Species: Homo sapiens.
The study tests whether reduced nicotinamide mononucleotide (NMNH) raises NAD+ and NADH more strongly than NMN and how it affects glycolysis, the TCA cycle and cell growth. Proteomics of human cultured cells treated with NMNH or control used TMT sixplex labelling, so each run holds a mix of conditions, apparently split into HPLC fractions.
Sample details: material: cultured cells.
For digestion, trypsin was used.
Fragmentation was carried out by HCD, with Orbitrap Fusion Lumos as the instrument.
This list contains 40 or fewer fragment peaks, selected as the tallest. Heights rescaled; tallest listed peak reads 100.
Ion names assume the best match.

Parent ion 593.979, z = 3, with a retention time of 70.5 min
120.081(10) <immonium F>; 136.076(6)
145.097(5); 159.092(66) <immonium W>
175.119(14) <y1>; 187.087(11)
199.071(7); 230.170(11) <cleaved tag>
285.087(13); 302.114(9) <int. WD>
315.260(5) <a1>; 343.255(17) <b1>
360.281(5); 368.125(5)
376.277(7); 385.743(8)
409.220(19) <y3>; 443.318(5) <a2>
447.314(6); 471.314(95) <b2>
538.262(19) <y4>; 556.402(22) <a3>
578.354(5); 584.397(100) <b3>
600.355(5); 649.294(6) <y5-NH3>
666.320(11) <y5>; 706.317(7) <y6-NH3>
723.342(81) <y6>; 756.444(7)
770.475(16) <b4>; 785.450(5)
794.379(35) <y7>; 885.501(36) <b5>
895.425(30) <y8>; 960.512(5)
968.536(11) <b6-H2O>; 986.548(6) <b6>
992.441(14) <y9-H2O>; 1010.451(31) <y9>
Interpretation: [TMT6plex]-LQIWDTAGQESFR
Match confidence: 99%
Modifications: a TMT 6/10/11-plex tag on the N-terminus
Molecular formula: C77[13C]4H123N20[15N]O24
Theoretical neutral mass: 1778.9154 Da
Intensity explained: 87%
Cleavages seen: 11 of 12
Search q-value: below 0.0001
Measured neutral mass: 1778.915 Da
Order not fixed by the main ion series: S11-F12